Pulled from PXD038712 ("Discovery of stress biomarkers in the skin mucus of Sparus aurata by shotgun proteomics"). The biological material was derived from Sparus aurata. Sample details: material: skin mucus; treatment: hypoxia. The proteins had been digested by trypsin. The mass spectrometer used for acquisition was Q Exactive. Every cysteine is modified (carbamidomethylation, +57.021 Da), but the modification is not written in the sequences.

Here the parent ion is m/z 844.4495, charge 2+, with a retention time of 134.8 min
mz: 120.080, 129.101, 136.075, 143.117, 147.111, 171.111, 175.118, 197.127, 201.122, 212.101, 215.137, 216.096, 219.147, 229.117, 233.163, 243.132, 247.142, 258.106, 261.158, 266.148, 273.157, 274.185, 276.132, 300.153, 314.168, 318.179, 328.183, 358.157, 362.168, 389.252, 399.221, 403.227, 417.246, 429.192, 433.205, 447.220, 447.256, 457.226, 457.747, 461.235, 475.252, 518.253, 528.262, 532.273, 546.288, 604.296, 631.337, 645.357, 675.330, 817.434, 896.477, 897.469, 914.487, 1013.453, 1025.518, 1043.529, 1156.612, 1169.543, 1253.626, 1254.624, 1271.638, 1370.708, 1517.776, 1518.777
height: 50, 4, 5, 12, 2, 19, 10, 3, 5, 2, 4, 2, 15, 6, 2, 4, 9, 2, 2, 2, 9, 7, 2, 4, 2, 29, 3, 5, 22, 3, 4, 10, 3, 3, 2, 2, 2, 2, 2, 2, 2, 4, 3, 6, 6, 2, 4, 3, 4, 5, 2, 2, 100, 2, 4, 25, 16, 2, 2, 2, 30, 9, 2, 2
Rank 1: AVFVDLEPSVIDEVR (confidence 99%)
Chemical formula: C76H122N18O25
Monoisotopic mass: 1686.8829 Da
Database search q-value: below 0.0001
Measured neutral mass: 1686.884 Da
Order not shown by the fragments: A1-V2, S9-V10
Assigned peaks: imm. F at 120.080; a2+ at 143.117; b2+ at 171.111; y1+ at 175.118; internal DL-CO at 201.122; internal LE-CO at 215.137; internal VF-CO at 219.147; internal DL at 229.117; internal LE at 243.132; internal VF at 247.142; y2+ at 274.185; b3+ at 318.179; internal VDL at 328.183; internal DLE at 358.157; internal FVD at 362.168; a4+ at 389.252; y3+ at 403.227; b4+ at 417.246; internal VDLE at 457.226; y8++ at 457.747; internal VFVD at 461.235; internal FVDL at 475.252; y4+ at 518.253; b5+ at 532.273; y5+ at 631.337; b6+ at 645.357; y7+ at 817.434; y8-H2O+ at 896.477; y8-NH3+ at 897.469; y8+ at 914.487; y9-H2O+ at 1025.518; y9+ at 1043.529; y10+ at 1156.612; y11-H2O+ at 1253.626; y11-H2O+ 13C at 1254.624; y11+ at 1271.638; y12+ at 1370.708; y13+ at 1517.776; y13+ 13C at 1518.777